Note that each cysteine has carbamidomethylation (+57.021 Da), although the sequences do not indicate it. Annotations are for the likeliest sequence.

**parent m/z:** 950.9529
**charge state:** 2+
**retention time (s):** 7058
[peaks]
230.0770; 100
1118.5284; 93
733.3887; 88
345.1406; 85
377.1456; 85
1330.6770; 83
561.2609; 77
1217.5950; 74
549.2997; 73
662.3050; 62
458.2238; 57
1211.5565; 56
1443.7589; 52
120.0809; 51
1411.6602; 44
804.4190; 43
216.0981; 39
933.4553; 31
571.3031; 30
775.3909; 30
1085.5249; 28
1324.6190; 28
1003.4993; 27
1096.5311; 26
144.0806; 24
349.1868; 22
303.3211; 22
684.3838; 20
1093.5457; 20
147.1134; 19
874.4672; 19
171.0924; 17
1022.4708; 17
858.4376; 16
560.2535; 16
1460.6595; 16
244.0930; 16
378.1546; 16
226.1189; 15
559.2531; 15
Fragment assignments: {"b2": 230.0770, "y7": 733.3887, "b3": 377.1456, "y5": 549.2997, "y9-H2O²⁺": 458.2238, "y11": 1211.5565, "imm. F": 120.0809, "y13": 1411.6602, "y8": 804.4190, "y9": 933.4553, "y12": 1324.6190, "y10": 1096.5311, "y1": 147.1134, "b5-H2O": 559.2531}
What it could be:
1. DNFLSLDYEAPSPAFSK - 0.99
Modifications: none
Chemical formula: C87H125N19O29
Monoisotopic mass: 1899.8891 Da
Mass error: +1.2 ppm
Matched intensity: 43%
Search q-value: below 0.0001
Precursor neutral mass: 1899.891 Da

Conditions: Protease: trypsin. Tandem mass spectra were obtained by HCD.